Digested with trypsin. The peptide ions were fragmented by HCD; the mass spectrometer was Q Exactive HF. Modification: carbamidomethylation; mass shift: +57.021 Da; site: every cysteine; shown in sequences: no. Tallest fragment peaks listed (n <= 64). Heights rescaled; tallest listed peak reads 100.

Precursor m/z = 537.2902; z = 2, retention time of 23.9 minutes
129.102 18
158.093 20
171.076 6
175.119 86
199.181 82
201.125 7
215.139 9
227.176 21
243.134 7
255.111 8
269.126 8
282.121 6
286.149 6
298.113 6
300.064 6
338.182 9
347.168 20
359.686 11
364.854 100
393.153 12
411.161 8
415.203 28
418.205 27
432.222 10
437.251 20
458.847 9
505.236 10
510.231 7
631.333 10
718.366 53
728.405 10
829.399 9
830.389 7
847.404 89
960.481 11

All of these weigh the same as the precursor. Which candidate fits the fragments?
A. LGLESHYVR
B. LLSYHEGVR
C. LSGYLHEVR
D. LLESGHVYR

Choice D, LLESGHVYR. Matched fragment ions of the b and y series: 3 for A, 4 for B, 3 for C and 8 for D.

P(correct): 0.99
Annotated peaks:
y1-NH3 158.093
y1 175.119
a2 199.181
internal LE-CO 215.139
b2 227.176
internal LE 243.134
internal SGH 282.121
y2 338.182
y6 2+ 359.686
internal ESGH 411.161
y7-H2O 2+ 415.203
y3 437.251
y5 631.333
y6 718.366
y7-H2O 829.399
y7 847.404